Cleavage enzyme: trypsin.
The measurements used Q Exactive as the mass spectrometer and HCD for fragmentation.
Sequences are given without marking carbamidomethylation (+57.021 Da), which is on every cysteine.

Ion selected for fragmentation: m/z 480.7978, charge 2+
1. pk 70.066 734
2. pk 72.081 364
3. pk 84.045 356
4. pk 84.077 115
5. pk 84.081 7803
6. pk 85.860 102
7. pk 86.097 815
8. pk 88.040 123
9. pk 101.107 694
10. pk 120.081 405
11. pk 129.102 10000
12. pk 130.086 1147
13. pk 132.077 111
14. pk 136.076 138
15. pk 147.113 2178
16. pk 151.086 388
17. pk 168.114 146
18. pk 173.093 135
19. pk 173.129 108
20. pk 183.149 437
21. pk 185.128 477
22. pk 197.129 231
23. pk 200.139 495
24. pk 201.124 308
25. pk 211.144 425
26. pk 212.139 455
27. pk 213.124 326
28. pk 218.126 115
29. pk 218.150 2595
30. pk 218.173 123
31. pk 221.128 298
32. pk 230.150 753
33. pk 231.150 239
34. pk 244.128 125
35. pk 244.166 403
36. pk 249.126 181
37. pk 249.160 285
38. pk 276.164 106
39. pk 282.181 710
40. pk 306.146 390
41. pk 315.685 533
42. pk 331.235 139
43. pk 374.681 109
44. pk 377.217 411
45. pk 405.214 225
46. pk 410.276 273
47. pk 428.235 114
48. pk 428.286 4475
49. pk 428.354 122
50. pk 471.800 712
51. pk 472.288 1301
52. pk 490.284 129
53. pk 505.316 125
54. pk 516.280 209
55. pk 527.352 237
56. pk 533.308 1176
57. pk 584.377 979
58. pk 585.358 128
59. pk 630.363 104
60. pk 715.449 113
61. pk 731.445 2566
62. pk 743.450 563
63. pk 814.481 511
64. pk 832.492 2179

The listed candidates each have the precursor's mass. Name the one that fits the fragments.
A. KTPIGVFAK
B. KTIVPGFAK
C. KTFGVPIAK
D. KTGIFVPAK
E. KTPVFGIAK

Option C: KTFGVPIAK.

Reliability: 0.99
Matched peaks:
70.066 → imm. P
72.081 → imm. V
84.081 → imm. K-NH3
86.097 → imm. L/I
101.107 → a1
120.081 → imm. F
129.102 → y1-H2O
130.086 → y1-NH3
147.113 → y1
183.149 → int PI-CO
185.128 → int IA
197.129 → int VP
200.139 → y2-H2O
201.124 → y2-NH3
211.144 → int PI
212.139 → b2-H2O
213.124 → b2-NH3
218.150 → y2
221.128 → int TF-CO
230.150 → b2
249.126 → int TF
282.181 → int PIA
306.146 → int TFG
315.685 → b6^2+
331.235 → y3
377.217 → b3
405.214 → int TFGV
410.276 → y4-H2O
428.286 → y4
472.288 → precursor-NH3^2+
505.316 → a5
516.280 → b5-NH3
527.352 → y5
533.308 → b5
584.377 → y6
630.363 → b6
715.449 → a7
731.445 → y7
743.450 → b7
814.481 → b8
832.492 → y8